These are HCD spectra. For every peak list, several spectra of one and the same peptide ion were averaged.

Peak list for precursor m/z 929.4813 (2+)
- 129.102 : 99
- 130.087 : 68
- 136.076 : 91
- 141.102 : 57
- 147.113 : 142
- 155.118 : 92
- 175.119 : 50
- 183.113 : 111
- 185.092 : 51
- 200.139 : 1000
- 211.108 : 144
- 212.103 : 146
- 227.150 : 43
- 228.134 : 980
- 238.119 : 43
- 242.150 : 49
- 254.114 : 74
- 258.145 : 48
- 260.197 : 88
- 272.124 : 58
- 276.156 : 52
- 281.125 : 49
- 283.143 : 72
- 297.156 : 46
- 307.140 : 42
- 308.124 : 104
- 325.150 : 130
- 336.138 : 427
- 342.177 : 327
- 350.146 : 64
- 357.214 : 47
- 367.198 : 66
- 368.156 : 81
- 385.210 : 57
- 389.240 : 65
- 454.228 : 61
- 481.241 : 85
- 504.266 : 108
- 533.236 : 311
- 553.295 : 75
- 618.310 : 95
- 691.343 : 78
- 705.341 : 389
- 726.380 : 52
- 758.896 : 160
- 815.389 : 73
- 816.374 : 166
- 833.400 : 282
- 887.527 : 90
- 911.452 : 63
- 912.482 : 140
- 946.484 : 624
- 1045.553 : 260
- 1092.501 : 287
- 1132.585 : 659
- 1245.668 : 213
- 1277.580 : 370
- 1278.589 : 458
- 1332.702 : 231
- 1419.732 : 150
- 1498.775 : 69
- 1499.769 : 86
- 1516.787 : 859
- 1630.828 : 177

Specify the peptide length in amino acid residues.
Residues: 17.

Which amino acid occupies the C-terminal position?
Lysine, i.e. K.

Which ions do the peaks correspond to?
y1 +K: 147.113
y2 +L: 260.197
y3 +E: 389.240
y4 +D: 504.266
y5 +N: 618.310
y6 +S: 705.341
y7 +Q: 833.400
y8 +L: 946.484
y9 +V: 1045.553
y10 +S: 1132.585
y11 +L: 1245.668
y12 +S: 1332.702
y13 +S: 1419.732
y14 +P: 1516.787
y14^2: 758.896
y15 +N: 1630.828
b2 +NI: 228.134
b3 +N: 342.177
b7: 726.380
b9 +SV: 912.482
y1-H2O: 129.102
y1-NH3: 130.087
y7-H2O: 815.389
y7-NH3: 816.374
y14-H2O: 1498.775
y14-NH3: 1499.769
b2-NH3: 211.108
b3-NH3: 325.150
a2: 200.139
PS internal: 185.092
NP internal: 212.103
LQ internal: 242.150
PSS-H2O internal: 254.114
PSS internal: 272.124
PSSL internal: 385.210

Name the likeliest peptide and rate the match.
NINPSSLSVLQSNDELK
Reliability: 0.99

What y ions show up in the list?
y1, y2, y3, y4, y5, y6, y7, y8, y9, y10, y11, y12, y13, y14 and y15.

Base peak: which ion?
m/z 200.139 is labelled a2, which refers to the first 2 residues (NI), charge 1+, minus CO.